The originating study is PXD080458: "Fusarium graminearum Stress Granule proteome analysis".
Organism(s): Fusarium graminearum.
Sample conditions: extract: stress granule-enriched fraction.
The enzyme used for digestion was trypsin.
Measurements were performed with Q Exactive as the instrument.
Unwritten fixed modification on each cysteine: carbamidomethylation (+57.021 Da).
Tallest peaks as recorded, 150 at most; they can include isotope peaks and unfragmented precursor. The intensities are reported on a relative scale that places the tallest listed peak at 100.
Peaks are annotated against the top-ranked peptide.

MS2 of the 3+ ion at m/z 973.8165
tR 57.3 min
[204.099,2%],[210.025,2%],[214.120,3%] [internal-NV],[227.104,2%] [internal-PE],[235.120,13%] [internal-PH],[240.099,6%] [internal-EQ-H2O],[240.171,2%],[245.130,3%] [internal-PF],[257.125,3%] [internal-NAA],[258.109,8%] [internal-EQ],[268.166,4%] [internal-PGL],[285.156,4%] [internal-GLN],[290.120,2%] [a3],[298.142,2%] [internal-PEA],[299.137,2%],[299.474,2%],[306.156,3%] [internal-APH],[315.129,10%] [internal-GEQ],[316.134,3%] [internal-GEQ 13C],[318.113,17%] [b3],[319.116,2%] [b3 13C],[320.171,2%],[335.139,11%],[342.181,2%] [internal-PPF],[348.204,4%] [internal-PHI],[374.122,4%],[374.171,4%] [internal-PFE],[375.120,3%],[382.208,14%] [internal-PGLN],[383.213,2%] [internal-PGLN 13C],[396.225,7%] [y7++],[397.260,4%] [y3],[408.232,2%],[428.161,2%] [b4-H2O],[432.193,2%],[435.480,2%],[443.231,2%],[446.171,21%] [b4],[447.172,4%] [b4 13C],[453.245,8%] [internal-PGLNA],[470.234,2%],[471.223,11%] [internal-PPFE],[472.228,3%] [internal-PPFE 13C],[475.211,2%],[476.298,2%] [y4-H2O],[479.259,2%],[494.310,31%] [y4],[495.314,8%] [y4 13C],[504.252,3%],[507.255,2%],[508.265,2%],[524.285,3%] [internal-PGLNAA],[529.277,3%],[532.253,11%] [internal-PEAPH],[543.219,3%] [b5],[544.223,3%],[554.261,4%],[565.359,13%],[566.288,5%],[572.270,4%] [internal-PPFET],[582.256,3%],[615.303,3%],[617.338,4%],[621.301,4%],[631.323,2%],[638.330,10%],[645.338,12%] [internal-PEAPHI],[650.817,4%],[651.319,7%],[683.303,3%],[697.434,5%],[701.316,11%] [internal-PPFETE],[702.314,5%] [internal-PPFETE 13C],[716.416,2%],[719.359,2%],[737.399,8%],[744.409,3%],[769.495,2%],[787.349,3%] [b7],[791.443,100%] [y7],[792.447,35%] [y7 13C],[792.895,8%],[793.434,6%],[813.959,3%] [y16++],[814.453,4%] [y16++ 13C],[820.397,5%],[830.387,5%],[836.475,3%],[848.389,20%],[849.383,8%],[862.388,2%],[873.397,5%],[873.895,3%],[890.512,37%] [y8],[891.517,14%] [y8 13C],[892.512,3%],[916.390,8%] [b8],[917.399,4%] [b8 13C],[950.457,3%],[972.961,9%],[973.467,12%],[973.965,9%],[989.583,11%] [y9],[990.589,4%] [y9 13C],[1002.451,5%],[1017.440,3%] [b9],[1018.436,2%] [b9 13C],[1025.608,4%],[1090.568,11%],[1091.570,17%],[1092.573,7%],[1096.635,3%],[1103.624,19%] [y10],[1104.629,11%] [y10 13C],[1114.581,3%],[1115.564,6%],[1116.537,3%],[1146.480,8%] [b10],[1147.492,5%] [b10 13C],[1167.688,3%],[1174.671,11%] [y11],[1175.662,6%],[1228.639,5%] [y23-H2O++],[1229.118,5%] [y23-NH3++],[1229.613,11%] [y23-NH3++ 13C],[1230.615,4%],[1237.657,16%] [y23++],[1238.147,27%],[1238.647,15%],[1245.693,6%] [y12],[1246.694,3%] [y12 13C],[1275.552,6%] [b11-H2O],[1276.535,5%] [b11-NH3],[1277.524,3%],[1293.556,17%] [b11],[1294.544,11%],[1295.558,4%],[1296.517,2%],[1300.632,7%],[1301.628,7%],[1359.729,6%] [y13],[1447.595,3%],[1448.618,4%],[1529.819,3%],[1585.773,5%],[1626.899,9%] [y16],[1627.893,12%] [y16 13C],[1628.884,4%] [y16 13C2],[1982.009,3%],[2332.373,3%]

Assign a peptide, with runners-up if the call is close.
MGEQPPFETEFPGLNAANVVPEAPHIK
Est. probability: 99%
Runners-up: n/a

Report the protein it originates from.
Isopenicillin N synthase-like Fe(2+) 2OG dioxygenase domain-containing protein (MDCFG202_LOCUS117039, A0A8H3K359, Gibberella zeae), residues 138 to 164; it is shared, with other genes numbering 1.

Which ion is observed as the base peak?
Ion y7 is the peak at m/z 791.443: the last 7 residues (PEAPHIK), charge 1+.